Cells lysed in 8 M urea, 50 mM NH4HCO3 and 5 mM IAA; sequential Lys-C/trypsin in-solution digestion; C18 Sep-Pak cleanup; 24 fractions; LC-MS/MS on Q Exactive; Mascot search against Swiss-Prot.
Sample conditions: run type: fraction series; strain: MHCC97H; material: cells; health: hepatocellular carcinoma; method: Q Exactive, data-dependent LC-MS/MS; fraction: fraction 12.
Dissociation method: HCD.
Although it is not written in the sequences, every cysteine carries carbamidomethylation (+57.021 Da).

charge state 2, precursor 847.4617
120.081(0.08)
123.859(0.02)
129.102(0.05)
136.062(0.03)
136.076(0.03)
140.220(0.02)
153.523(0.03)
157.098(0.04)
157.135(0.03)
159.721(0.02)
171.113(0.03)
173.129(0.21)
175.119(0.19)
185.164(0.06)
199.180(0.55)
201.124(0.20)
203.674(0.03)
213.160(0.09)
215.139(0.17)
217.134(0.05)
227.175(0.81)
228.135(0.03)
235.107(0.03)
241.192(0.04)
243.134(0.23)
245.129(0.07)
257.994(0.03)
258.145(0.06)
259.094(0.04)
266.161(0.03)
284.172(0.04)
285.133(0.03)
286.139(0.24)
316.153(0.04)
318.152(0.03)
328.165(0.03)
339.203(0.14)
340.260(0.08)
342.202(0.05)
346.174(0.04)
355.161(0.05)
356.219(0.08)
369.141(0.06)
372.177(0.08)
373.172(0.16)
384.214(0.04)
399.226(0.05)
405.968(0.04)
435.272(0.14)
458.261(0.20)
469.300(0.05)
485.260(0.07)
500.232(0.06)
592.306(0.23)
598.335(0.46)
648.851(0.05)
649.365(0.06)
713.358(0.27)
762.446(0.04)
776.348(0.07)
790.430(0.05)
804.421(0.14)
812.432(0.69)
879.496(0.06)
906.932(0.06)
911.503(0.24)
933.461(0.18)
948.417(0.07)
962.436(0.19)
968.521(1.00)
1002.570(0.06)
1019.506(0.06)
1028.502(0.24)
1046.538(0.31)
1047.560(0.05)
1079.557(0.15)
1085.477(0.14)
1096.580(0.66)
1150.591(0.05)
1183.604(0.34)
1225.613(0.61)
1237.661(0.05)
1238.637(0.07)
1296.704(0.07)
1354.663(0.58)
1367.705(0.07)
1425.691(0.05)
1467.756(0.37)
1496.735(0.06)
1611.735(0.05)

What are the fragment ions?
120.081 is Imm-F | 129.102 is int(GV-CO) | 136.076 is Imm-Y | 157.098 is int(GV) | 175.119 is y1 | 199.180 is a2 | 215.139 is int(LE-CO) | 227.175 is b2 | 243.134 is int(LE) | 259.094 is int(EE) | 340.260 is b3 | 356.219 is int(LLE) | 372.177 is int(LEE) | 435.272 is y3 | 469.300 is b4 | 485.260 is int(LLEE) | 500.232 is int(LEEQ) | 598.335 is b5 | 713.358 is y5 | 812.432 is y6 | 911.503 is y7 | 968.521 is y8 | 1079.557 is b10-NH3 | 1096.580 is b10 | 1225.613 is y10 | 1354.663 is y11 | 1467.756 is y12

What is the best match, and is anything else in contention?
LLLEEQGVVDYFLR 99%
Further peaks fit a co-eluting peptide: SLDGIPFTVDAGGLIHCIEDFHK, charge 3, m/z 847.75; its peaks: 201.124 is b2 | 284.172 is y2 | 316.153 is b3 | 373.172 is b4 | 1085.477 is y8 | 1425.691 is y12 | 1496.735 is y13